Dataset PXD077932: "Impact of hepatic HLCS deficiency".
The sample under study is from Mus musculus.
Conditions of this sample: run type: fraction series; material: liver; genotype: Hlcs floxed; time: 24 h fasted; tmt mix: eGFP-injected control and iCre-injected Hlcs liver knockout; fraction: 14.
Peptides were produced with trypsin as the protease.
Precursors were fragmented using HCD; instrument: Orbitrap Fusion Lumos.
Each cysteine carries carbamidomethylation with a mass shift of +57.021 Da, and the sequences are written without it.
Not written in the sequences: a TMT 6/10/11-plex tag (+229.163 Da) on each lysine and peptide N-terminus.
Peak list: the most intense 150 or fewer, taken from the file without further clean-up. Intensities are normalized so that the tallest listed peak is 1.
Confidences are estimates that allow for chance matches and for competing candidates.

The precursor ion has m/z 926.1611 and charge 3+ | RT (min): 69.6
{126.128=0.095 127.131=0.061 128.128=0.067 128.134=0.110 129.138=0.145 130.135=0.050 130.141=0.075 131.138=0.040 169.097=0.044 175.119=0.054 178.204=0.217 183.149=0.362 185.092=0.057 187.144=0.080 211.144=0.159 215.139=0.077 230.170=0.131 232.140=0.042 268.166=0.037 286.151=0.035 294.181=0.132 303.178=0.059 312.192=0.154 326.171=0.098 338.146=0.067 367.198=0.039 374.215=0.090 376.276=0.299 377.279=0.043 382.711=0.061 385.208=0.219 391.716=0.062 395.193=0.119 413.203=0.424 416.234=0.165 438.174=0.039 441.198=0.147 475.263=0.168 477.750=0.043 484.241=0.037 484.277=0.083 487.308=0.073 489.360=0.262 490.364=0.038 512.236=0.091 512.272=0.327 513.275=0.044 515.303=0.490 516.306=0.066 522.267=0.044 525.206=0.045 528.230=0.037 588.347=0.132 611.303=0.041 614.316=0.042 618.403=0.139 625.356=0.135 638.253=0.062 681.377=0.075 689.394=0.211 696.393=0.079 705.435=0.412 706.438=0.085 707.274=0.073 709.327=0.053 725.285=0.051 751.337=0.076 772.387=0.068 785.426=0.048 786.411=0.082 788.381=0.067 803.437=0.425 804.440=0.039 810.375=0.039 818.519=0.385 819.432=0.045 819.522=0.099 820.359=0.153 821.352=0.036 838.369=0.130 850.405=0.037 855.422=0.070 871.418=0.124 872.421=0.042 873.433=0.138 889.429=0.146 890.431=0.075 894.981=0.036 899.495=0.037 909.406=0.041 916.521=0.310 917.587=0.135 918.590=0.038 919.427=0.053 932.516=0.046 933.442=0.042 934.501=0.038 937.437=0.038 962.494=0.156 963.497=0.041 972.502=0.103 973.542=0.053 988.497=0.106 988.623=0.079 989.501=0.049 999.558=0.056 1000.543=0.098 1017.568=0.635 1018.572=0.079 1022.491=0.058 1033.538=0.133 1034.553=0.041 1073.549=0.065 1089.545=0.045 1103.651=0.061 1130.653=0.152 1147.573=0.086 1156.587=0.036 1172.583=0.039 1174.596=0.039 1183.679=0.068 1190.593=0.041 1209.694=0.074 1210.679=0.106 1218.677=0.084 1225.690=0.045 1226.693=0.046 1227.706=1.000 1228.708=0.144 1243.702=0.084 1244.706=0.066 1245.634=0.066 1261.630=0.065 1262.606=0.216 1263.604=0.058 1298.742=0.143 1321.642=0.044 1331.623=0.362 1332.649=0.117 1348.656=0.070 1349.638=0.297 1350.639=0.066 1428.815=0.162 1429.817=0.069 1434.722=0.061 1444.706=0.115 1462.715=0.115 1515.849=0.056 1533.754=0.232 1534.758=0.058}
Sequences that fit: {"GEVP(ox)CTVTTASPLDDAVLSELK": "fair"}
Peak assignments: 376.276: y1; 489.360: y2; 618.403: y3; 705.435: y4; 818.519: y5; 917.587: y6; 988.623: y7; 1103.651: y8; 1218.677: y9; 1428.815: y11; 1515.849: y12; 416.234: b2; 515.303: b3; 788.381: b5; 889.429: b6; 988.497: b7; 1089.545: b8; 1190.593: b9; 1261.630: b10; 1348.656: b11; 785.426: y13-17^2+; 871.418: b6-18; 1172.583: b9-18; 487.308: a3; 326.171: internal PLD; 413.203: internal SPLD; 441.198: internal PLDD; 512.236: internal PLDDA; 611.303: internal PLDDAV; 230.170: tag ion; 126.128: reporter ion; 127.131: reporter ion; 128.128: reporter ion; 128.134: reporter ion; 129.138: reporter ion; 130.135: reporter ion; 130.141: reporter ion; 131.138: reporter ion; 377.279: y1 isotope; 490.364: y2 isotope; 516.306: b3 isotope; 706.438: y4 isotope; 819.522: y5 isotope; 872.421: b6-18 isotope; 890.431: b6 isotope; 918.590: y6 isotope; 989.501: b7 isotope; 1429.817: y11 isotope